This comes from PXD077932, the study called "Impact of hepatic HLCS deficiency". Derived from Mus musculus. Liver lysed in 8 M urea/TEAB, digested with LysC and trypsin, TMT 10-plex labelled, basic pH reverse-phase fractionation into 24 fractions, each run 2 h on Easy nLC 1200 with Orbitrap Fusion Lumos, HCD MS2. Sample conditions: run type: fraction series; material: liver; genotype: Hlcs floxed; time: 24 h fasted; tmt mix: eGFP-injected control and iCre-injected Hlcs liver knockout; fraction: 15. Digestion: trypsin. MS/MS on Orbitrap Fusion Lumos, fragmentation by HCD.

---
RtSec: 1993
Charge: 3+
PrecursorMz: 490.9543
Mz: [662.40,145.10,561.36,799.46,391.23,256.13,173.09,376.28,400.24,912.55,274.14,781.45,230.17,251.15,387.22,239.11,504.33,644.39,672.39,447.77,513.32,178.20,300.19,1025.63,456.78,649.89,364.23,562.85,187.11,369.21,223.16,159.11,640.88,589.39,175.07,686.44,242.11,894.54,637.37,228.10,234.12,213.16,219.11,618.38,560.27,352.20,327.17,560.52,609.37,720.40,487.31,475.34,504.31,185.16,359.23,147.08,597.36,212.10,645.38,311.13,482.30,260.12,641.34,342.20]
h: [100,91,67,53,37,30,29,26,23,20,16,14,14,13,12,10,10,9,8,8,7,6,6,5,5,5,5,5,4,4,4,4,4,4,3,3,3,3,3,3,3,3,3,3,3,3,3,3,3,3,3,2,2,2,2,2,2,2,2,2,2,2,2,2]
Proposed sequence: TASSVLLHTGQK(+229.16)
How sure: 0.99
Also possible: -
Calculated monoisotopic mass: 1469.8405 Da
Precursor mass error: +0.4 ppm
Bond coverage: 10 of 11
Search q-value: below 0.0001
Fragment assignments:
mz,ion
145.10,a2
147.08,SS-CO internal
159.11,SV-CO internal
173.09,b2
175.07,SS internal
185.16,VL-CO internal
187.11,SV internal
213.16,VL internal
223.16,LH-CO internal
230.17,tag ion
239.11,HT internal
242.11,b3-H2O
251.15,LH internal
256.13,SSV-H2O internal
260.12,b3
274.14,SSV internal
300.19,SVL internal
352.20,LHT internal
364.23,LLH internal
376.28,y1
387.22,SSVL internal
391.23,y5-H2O²⁺
400.24,y5²⁺
447.77,y6-H2O²⁺
456.78,y6²⁺
487.31,y2-NH3
504.31,y7-H2O²⁺
504.33,y2
513.32,y7²⁺
561.36,y3
562.85,y8²⁺
597.36,y9-H2O²⁺
640.88,y10-H2O²⁺
644.39,y4-H2O
645.38,y4-NH3
649.89,y10²⁺
662.40,y4
672.39,b7
781.45,y5-H2O
799.46,y5
894.54,y6-H2O
912.55,y6
1025.63,y7